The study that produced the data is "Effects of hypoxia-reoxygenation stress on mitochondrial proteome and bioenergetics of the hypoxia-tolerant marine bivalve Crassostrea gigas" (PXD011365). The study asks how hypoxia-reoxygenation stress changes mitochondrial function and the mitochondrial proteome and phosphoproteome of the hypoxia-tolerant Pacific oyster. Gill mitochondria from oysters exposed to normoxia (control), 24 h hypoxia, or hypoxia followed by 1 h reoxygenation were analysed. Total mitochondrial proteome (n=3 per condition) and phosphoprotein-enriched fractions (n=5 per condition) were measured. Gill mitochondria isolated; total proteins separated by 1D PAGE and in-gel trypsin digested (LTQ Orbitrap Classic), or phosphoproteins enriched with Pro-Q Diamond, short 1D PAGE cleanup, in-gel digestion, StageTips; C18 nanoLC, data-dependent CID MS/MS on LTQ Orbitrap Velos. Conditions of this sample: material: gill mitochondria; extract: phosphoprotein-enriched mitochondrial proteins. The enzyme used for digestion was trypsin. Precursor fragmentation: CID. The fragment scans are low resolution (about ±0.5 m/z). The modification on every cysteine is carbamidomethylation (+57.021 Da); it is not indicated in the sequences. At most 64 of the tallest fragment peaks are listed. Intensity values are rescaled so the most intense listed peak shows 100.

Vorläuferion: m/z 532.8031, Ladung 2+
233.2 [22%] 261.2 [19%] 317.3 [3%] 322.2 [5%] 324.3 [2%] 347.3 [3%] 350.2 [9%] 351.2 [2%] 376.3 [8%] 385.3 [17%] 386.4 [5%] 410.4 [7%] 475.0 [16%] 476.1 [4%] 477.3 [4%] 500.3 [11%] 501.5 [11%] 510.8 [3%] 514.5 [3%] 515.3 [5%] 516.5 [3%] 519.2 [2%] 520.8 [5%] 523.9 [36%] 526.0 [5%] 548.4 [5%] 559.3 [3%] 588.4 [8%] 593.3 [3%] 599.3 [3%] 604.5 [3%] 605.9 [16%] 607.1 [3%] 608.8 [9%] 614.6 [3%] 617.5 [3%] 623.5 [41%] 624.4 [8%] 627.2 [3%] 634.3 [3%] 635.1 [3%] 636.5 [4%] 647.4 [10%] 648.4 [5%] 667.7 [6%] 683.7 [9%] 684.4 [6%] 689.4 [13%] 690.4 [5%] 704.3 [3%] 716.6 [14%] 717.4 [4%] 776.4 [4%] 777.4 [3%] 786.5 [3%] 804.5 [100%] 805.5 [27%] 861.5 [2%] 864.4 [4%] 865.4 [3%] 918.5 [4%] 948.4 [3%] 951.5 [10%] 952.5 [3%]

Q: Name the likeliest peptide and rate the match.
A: IFDTSALGIK 0.99

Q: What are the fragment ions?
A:
233.2: a2
261.2: b2
317.3: y3
376.3: b3
477.3: b4
523.9: precursor-H2O(2+)
588.4: y6
689.4: y7
690.4: y7 isotope
786.5: y8-H2O
804.5: y8
805.5: b8
918.5: b9
951.5: y9
952.5: y9 isotope

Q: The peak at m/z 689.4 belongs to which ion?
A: m/z 689.4 = y7; the last 7 residues (TSALGIK), charge 1+.

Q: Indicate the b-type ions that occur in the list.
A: b2, b3, b4, b8 and b9.